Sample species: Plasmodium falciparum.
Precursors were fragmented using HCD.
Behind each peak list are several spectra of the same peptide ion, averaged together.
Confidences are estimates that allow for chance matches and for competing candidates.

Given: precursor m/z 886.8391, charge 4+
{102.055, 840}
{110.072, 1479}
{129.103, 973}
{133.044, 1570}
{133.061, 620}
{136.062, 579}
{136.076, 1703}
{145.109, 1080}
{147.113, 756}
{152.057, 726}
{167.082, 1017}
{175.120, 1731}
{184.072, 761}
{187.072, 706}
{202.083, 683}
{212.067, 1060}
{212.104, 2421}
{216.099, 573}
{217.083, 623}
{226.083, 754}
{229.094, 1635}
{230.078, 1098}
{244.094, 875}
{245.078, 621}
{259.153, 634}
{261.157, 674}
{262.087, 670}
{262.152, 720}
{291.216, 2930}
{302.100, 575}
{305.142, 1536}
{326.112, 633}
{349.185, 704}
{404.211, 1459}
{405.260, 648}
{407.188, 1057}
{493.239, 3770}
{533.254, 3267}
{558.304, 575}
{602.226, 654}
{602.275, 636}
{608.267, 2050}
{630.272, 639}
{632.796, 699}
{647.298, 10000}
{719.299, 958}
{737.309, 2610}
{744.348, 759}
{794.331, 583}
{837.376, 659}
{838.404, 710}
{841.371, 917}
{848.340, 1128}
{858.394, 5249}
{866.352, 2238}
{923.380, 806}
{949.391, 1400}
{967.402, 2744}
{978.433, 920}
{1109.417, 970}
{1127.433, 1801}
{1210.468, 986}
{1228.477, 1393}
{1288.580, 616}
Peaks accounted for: 102.06 Imm-E, 133.04 Imm-C(cam), 145.11 intact tag, 175.12 y1, 187.07 DA internal, 212.10 NP internal, 216.10 EN-CO internal, 217.08 ED-CO internal, 226.08 EN-H2O internal, 229.09 NN internal, 244.09 EN internal, 245.08 ED internal, 262.09 TC[Carbamidomethyl] internal, 262.15 y2, 302.10 DAD internal, 305.14 b1, 349.19 y3, 404.21 b2, 493.24 y5, 533.25 b3, 602.23 PTC[Carbamidomethyl]NE internal, 608.27 y6, 630.27 b4-NH3, 647.30 b4, 719.30 y7-H2O, 737.31 y7, 744.35 b5, 841.37 b6-NH3, 848.34 y8-H2O, 858.39 b6, 866.35 y8, 949.39 y9-H2O, 967.40 y9, 1109.42 y10-H2O, 1127.43 y10, 1210.47 y11-H2O, 1228.48 y11
Possible sequences: {"[iTRAQ4plex]-C[Carbamidomethyl]VENPNPTC[Carbamidomethyl]NENNGGC[Pyro-carbamidomethyl]DADATC[Carbamidomethyl]TEEDSGSSR": "99%"}
Modified residues: an iTRAQ 4-plex tag on the N-terminus, carbamidomethylation on C1, carbamidomethylation on C9, cyclised carbamidomethylation on C16 and carbamidomethylation on C22 | Calculated mass: 3543.3273 Da | Protein match: Merozoite surface protein 1 (MSP1, Q8I0U8) | Protein positions: 1647-1677 | Order not shown by the fragments: P7-A20, S27-G28